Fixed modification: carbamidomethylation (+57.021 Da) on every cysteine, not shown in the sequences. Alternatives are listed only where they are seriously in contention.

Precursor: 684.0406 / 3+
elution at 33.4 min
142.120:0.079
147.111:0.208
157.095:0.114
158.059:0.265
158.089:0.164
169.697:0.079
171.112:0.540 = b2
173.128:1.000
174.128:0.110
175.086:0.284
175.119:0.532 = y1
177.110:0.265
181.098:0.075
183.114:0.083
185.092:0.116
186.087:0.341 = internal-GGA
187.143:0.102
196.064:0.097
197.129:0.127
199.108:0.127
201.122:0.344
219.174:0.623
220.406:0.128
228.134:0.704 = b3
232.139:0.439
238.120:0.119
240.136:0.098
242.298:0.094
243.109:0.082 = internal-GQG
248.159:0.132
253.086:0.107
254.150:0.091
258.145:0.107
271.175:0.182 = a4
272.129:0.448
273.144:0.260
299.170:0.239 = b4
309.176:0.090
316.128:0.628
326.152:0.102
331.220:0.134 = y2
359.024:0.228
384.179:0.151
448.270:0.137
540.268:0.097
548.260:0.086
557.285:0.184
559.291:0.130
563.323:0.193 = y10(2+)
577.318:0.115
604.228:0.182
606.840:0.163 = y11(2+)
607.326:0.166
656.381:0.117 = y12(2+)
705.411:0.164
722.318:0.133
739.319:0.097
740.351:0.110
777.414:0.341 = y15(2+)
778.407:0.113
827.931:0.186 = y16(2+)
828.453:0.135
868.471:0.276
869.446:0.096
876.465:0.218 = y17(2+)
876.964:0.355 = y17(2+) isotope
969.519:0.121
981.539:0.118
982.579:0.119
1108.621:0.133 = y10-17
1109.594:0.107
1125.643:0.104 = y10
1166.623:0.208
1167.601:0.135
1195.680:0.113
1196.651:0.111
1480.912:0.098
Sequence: LGGAPTGQGVSPSPSAILERR (prob. 99%)
Modified residues: none; Precursor error: +1.6 ppm; Explained intensity: 30%; From protein: SRC kinase signaling inhibitor 1 (Srcin1, Q9QWI6); Location: 420-440; Species: Mus musculus; Observed mass: 2049.100 Da; Order not fixed by the main ion series: L1-G2, G7-G9, P12-E19
Likely also present: TVGQLYKESLTK, charge 2, m/z 683.88; its peaks: 147.111 y1 | 201.122 b2 | 248.159 y2 | 258.145 b3 | 577.318 y5 | 705.411 y6 | 868.471 y7

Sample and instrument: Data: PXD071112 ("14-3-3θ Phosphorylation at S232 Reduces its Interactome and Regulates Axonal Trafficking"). Taxonomy: Mus musculus. The sample: material: cerebral cortex; genotype: 14-3-3θ S232D knock-in; sex: female; time: 3 months of age; extract: anti-14-3-3θ immunoprecipitation. Digestion was done with trypsin. The peptide ions were fragmented by HCD; the mass spectrometer was LTQ Orbitrap Velos.